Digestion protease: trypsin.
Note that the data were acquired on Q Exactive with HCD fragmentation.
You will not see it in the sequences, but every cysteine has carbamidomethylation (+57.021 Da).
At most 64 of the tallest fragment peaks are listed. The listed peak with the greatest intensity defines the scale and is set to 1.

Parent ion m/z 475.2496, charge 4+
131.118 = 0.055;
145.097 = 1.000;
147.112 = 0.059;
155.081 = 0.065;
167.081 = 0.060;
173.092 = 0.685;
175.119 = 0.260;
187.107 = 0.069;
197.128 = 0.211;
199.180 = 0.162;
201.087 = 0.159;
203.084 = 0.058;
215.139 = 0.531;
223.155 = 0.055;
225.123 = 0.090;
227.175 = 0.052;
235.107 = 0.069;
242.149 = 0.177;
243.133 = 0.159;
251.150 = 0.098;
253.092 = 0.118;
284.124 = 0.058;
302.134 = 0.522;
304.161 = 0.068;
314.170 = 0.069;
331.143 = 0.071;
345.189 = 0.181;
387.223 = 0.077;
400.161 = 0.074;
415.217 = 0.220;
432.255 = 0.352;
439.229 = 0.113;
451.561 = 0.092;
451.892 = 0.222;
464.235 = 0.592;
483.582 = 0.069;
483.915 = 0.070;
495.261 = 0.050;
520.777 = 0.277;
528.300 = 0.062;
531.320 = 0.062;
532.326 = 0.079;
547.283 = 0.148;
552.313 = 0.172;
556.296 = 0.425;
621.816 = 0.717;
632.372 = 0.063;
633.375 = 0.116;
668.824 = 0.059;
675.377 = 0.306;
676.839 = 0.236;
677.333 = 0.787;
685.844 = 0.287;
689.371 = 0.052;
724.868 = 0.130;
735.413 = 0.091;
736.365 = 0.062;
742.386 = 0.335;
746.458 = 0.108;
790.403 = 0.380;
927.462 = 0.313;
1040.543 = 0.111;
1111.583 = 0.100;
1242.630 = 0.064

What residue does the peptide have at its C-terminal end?
It is lysine (K).

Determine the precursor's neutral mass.
1896.969 Da, i.e. (m/z − 1.00728) × 4.

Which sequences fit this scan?
1. TAEIIQMALHDKDREK (very high, 99%)

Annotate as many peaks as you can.
145.10 a2, 147.11 y1, 155.08 b2-H2O, 173.09 b2, 199.18 II-CO internal, 201.09 AE internal, 203.08 MA internal, 215.14 EI-CO internal, 223.16 LH-CO internal, 225.12 EI-H2O internal, 227.18 II internal, 242.15 IQ internal, 243.13 EI internal, 251.15 LH internal, 253.09 HD internal, 284.12 b3-H2O, 302.13 b3, 314.17 AEI internal, 331.14 QMA internal, 387.22 a4, 415.22 b4, 432.26 y3, 464.24 y7++, 495.26 y12+++, 520.78 y8++, 528.30 b5, 547.28 y4, 556.30 y9++, 621.82 y10++, 675.38 y5, 676.84 y11-H2O++, 677.33 y11-NH3++, 685.84 y11++, 724.87 b13-H2O++, 742.39 y12++, 790.40 y6, 927.46 y7, 1040.54 y8, 1111.58 y9, 1242.63 y10